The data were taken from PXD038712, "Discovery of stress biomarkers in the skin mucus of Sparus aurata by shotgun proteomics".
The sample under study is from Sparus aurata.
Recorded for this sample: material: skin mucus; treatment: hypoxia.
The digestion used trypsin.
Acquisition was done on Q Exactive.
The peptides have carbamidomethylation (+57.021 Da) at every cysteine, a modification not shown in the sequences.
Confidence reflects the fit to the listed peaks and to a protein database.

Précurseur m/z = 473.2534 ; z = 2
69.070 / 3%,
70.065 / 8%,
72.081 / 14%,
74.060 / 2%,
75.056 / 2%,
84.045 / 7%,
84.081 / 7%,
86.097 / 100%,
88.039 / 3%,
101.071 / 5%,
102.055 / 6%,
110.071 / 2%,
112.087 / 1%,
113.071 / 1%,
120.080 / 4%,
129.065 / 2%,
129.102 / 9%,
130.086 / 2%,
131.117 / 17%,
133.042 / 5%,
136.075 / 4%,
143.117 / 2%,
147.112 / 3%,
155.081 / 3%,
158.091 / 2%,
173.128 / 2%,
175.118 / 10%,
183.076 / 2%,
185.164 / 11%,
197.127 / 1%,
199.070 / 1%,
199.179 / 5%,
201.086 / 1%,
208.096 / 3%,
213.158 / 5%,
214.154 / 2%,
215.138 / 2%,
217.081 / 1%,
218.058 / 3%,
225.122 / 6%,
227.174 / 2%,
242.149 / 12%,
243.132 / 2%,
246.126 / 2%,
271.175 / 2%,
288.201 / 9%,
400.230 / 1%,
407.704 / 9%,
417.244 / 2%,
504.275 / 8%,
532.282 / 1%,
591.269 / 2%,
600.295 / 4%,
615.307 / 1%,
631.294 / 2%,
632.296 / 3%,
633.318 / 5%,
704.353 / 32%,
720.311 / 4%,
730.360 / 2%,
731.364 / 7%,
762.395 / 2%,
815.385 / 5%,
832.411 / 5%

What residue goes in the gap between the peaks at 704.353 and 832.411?
The gap comes to 128.058. The residue that fits is glutamine (Q), residue mass 128.059.

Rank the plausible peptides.
IQAESELR
Estimated probability: 0.99

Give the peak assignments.
86.097 (imm. L/I) | 704.353 (y6) | 242.149 (b2) | 175.118 (y1) | 407.704 (y7-H2O 2+) | 288.201 (y2) | 504.275 (y4) | 84.045 (imm. E-H2O) | 102.055 (imm. E) | 225.122 (b2-NH3) | 633.318 (y5) | 815.385 (y7-NH3) | 832.411 (y7) | 101.071 (imm. Q) | 215.138 (int EL-CO) | 158.091 (y1-NH3) | 183.076 (int AE-H2O) | 243.132 (int EL) | 271.175 (y2-NH3) | 214.154 (a2) | 417.244 (y3) | 201.086 (int AE) | 217.081 (int ES) | 112.087 (imm. R-NH3) | 199.070 (int ES-H2O) | 615.307 (y5-H2O)

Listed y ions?
y1, y2, y3, y4, y5, y6 and y7.